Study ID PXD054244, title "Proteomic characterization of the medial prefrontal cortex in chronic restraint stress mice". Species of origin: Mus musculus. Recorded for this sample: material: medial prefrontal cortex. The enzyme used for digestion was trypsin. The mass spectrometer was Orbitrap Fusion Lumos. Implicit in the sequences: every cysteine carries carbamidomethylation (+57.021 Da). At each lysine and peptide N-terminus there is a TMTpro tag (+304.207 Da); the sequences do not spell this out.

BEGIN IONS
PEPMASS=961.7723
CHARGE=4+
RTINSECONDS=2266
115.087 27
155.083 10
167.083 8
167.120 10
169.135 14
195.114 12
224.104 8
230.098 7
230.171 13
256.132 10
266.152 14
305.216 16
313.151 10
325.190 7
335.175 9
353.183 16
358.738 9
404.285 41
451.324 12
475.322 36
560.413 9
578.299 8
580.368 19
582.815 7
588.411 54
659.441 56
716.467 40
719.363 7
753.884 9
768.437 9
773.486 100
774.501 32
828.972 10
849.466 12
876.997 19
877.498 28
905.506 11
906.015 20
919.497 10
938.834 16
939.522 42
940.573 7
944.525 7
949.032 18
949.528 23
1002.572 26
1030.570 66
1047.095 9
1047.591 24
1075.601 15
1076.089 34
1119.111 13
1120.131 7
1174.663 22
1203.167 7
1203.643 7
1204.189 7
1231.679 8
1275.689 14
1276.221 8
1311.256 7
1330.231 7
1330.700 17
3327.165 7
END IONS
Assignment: VALAGGPCPPASGPASGPVSGPPVERPPLATDEK
Certainty: very strong
Other possibilities: n/a
Mods: only the fixed ones
Chemical formula: C157[13C]14H277N41[15N]4O52S
Calculated monoisotopic mass: 3843.0486 Da
Mass error: +3.0 ppm
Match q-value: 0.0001
Protein's organism: Mus musculus
Measured neutral mass: 3843.060 Da
Residues whose order the peaks leave open: P7-C8, P9-S12, P14-A15, P18-V19, P22-R26, P27-D32
Fragment assignments: {"y1+": 451.324, "y2+": 580.368, "y8+": 1174.663, "y13++": 876.997, "y14++": 905.506, "y15++": 949.032, "y17++": 1047.095, "y18++": 1075.601, "y19++": 1119.111, "y21++": 1203.167, "y22++": 1231.679, "y26+++": 938.834, "b1+": 404.285, "b2+": 475.322, "b3+": 588.411, "b4+": 659.441, "b5+": 716.467, "b6+": 773.486, "b8+": 1030.570, "y5-H2O+": 849.466, "a3+": 560.413, "a8+": 1002.572, "int GP": 155.083, "int PP-CO": 167.120, "int PP": 195.114, "int PAS": 256.132, "int PPA": 266.152, "int PASG": 313.151, "int PPAS": 353.183, "tag ion": 305.216, "y13++ M+1": 877.498, "y14++ M+1": 906.015, "y15++ M+1": 949.528}